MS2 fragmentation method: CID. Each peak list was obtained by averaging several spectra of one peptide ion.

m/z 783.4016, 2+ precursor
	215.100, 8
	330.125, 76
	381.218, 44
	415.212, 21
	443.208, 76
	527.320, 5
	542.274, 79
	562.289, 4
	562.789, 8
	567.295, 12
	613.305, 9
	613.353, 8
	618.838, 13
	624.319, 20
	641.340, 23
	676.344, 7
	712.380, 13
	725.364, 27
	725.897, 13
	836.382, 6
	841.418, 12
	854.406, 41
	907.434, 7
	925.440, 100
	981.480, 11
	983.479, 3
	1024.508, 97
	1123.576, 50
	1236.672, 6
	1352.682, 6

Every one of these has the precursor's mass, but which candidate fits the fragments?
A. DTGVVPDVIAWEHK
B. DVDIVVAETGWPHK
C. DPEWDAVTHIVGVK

B, sequence DVDIVVAETGWPHK. Matches among the b and y ions: 1 for A, 19 for B and 1 for C.

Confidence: secure, 99%
Interpreted peaks: 215.100 is b2, 330.125 is b3, 381.218 is y3, 415.212 is a4, 443.208 is b4, 542.274 is b5, 562.289 is y10(2+), 567.295 is y4, 613.353 is a6, 618.838 is y11(2+), 624.319 is y5, 641.340 is b6, 676.344 is y12(2+), 712.380 is b7, 725.364 is y6, 841.418 is b8, 854.406 is y7, 907.434 is y8-H2O, 925.440 is y8, 981.480 is b10-H2O, 1024.508 is y9, 1123.576 is y10, 1236.672 is y11